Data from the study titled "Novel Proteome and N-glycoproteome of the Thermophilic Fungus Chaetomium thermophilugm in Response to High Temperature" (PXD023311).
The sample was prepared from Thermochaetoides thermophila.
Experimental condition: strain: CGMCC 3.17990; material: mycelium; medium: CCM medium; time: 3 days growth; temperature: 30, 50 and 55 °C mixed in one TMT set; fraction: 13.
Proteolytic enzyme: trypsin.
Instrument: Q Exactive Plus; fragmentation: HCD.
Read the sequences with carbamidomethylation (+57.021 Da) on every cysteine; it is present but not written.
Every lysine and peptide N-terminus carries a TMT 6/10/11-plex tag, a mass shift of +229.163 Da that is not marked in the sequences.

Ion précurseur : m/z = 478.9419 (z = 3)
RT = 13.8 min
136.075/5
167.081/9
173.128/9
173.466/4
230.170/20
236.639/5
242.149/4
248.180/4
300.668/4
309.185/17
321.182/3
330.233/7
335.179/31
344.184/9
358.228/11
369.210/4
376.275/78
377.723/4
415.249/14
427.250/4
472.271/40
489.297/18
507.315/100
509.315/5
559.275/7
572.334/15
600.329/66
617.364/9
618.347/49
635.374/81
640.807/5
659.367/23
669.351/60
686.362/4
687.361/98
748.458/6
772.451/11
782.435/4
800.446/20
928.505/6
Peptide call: QGGQSLQMK - 99%
Monoisotopic mass: 1433.8066 Da
Mass error: -1.9 ppm
Bond coverage: 8 of 8
Organism: Chaetomium thermophilum
Measured neutral mass: 1433.804 Da
Fragment assignments: 230.170 whole tag | 242.149 internal LQ | 330.233 a1 | 358.228 b1 | 376.275 y1 | 415.249 b2 | 472.271 b3 | 507.315 y2 | 572.334 a4 | 600.329 b4 | 617.364 y3-18 | 618.347 y3-17 | 635.374 y3 | 659.367 a5 | 669.351 b5-18 | 687.361 b5 | 748.458 y4 | 772.451 a6 | 782.435 b6-18 | 800.446 b6 | 928.505 b7